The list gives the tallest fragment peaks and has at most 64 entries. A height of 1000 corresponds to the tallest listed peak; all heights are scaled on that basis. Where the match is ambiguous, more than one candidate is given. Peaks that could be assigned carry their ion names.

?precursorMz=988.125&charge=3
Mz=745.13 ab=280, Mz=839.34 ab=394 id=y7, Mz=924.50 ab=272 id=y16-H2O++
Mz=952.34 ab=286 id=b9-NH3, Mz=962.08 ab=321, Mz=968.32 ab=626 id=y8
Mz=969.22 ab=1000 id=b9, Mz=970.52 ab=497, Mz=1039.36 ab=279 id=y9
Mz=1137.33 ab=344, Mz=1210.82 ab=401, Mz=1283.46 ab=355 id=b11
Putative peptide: IEDAIDQAIQWLDGNQLAEADEFDDK (confidence 60%); or other (confidence 40%)

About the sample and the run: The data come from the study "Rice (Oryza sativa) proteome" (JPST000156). Species of origin: Oryza sativa. Recorded for this sample: material: undifferentiated cultured cells; extract: tryptic digest. Protein cleavage by trypsin. MS/MS acquired on LTQ Orbitrap. Fragments were measured at unit resolution, so match them within 0.5 m/z.